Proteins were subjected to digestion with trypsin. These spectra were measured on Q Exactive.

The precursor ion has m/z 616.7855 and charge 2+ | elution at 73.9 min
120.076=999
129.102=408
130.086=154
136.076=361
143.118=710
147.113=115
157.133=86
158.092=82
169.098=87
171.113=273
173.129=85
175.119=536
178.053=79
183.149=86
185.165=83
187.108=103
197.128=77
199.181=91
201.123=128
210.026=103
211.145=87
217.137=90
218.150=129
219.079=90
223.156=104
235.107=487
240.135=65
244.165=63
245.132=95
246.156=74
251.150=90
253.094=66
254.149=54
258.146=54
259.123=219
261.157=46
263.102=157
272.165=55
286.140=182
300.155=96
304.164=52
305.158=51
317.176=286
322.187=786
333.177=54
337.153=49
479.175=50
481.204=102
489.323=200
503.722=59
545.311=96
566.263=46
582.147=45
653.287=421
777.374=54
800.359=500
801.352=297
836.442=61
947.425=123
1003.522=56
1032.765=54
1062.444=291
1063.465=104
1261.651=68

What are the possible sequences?
GLDFFSEDFR
Reliability: 0.99
Alternative assignments: none found

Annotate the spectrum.
y2 322.19; a2 143.12; y1 175.12; y6 800.36; y5 653.29; y8 1062.44; b2 171.11; b3 286.14; y7 947.43; y1-NH3 158.09; a3 258.15; y2-NH3 305.16; internal FSED 479.18; y4 566.26

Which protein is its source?
Methane monooxygenase (MELA_03065, A0A564ZMU9), residues 53 to 62.

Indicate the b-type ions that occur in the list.
b2 and b3.

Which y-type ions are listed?
y1, y2, y4, y5, y6, y7 and y8.

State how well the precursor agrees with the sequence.
The mass error is +4.5 ppm, as the calculated m/z is 616.7828.